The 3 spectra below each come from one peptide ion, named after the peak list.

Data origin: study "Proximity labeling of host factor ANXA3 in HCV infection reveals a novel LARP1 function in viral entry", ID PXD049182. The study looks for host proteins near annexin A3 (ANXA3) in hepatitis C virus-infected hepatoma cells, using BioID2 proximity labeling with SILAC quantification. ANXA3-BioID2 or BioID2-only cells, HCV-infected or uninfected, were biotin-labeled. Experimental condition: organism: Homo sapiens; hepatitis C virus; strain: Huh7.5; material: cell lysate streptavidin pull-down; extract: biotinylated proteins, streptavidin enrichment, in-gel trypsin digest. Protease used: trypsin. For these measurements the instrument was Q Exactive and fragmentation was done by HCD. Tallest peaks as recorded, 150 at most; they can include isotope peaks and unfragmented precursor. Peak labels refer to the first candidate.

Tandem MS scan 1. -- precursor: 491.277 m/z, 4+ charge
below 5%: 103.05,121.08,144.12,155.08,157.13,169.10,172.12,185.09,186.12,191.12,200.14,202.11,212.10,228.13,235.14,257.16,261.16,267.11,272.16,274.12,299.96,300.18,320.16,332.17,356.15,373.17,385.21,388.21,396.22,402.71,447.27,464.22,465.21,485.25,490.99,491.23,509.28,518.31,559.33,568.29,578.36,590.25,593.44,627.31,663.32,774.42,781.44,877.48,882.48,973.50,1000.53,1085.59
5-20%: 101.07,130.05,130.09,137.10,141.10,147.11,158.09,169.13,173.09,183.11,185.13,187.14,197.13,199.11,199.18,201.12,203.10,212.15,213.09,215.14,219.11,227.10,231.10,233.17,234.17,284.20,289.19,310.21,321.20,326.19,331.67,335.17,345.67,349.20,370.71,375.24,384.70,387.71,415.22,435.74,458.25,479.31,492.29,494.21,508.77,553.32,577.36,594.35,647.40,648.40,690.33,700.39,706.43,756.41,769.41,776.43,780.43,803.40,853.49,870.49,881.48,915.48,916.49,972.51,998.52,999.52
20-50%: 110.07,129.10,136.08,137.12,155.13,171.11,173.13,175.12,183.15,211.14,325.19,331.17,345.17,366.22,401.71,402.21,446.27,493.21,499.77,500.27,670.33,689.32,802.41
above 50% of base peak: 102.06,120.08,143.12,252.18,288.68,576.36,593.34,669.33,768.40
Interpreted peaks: 155.13 is y1+ | 252.18 is y2+ | 366.22 is y3+ | 479.31 is y4+ | 576.36 is y5+ | 288.68 is y5++ | 647.40 is y6+ | 877.48 is y8+ | 171.11 is b2+ | 972.51 is b9+ | 1085.59 is b10+ | 137.12 is y1-H2O+ | 234.17 is y2-H2O+ | 349.20 is y3-NH3+ | 559.33 is y5-NH3+ | 143.12 is a2+ | 310.21 is int(PVL) | 325.19 is int(PLN) | 356.15 is int(PEE) | 396.22 is int(APLN) | 415.22 is int(LTEA) | 447.27 is int(HPVL) | 493.21 is int(PEEH) | 689.32 is int(PEEHPV) | 102.06 is Imm-E | 110.07 is Imm-H | 144.12 is a2+ isotope | 172.12 is b2+ isotope | 289.19 is y5++ isotope | 326.19 is int(PLN) isotope | 494.21 is int(PEEH) isotope | 577.36 is y5+ isotope | 578.36 is y5+ 2nd isotope | 648.40 is y6+ isotope | 690.33 is int(PEEHPV) isotope
Top candidate: VAPEEHPVLLTEAPLNPK[+8.0142]
How sure: 99%

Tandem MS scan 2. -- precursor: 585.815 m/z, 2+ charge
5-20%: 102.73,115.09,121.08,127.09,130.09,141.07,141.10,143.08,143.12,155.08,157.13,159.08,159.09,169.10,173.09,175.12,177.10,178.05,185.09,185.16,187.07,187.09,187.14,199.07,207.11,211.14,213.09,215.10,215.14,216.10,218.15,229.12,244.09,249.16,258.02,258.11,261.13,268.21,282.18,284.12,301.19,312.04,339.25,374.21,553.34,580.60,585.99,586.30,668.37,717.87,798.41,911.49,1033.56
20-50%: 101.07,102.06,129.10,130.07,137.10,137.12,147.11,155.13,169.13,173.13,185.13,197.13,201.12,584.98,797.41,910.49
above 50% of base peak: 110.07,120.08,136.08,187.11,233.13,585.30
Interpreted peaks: 155.13 is y1+ | 268.21 is y2+ | 339.25 is y3+ | 553.34 is y5+ | 668.37 is y6+ | 797.41 is y7+ | 910.49 is y8+ | 261.13 is b2+ | 374.21 is b3+ | 137.12 is y1-H2O+ | 197.13 is b2-CH4SO+ | 233.13 is a2+ | 102.06 is Imm-E | 798.41 is y7+ isotope | 911.49 is y8+ isotope
Top candidate: M[+15.9949]LIEDVDALK[+8.0142]
How sure: 85%

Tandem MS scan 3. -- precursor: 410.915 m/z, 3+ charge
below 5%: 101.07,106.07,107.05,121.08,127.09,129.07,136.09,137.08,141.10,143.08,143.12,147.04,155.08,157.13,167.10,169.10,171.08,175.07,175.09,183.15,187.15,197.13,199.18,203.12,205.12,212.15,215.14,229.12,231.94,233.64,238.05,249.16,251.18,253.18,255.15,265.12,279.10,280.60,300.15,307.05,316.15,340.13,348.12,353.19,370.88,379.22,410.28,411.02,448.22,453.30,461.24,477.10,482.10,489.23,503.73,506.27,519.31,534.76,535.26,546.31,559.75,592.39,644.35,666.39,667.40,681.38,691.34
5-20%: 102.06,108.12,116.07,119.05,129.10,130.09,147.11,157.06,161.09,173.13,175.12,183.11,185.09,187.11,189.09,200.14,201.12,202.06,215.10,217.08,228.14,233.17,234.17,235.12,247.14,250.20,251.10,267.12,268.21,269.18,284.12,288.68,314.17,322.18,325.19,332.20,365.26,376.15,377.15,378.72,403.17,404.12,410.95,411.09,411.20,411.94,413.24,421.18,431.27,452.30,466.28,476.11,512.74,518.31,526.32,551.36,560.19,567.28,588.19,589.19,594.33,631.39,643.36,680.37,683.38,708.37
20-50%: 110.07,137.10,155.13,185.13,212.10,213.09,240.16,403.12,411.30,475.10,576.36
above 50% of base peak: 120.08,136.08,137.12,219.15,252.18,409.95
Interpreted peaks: 155.13 is y1+ | 252.18 is y2+ | 365.26 is y3+ | 452.30 is y4+ | 551.36 is y5+ | 666.39 is y6+ | 250.20 is b2+ | 466.28 is b4+ | 233.64 is b4++ | 680.37 is b6+ | 137.12 is y1-H2O+ | 234.17 is y2-H2O+ | 325.19 is y6-NH3++ | 253.18 is y2+ isotope | 453.30 is y4+ isotope | 667.40 is y6+ isotope | 681.38 is b6+ isotope
Top candidate: LK[+8.0142]TDVDVSLPK[+8.0142]
How sure: 99%